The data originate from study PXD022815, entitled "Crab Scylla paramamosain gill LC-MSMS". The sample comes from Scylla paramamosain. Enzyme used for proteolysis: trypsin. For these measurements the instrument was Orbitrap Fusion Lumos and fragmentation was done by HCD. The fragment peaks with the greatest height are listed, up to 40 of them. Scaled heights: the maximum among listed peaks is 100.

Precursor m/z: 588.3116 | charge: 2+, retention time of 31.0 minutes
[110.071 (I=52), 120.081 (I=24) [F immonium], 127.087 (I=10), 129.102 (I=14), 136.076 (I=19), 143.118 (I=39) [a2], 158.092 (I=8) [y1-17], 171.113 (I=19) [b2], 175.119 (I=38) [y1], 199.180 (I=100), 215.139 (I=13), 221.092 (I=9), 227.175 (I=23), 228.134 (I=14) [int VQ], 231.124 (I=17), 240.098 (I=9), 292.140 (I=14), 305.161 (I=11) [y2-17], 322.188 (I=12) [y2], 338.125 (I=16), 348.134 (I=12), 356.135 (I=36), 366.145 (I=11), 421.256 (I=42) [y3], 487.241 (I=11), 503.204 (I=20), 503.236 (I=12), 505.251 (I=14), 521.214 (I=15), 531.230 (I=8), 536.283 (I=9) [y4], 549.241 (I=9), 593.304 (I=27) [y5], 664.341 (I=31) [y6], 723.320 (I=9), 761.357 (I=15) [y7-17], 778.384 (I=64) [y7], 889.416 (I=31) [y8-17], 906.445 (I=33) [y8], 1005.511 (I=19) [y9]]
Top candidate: GIVQNAGDVFR
Confidence: firm, 99%
Also possible: none
Mods: none
Calculated mass: 1174.6095 Da
Share of listed intensity explained: 49%
Bonds covered: 9 of 10
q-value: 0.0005
Protein: Hyaluronidase (O3P69_016102, A0AAW0TBH8)
Protein's organism: Scylla paramamosain
Neutral mass: 1174.609 Da
Stretches of unproven order: G1-I2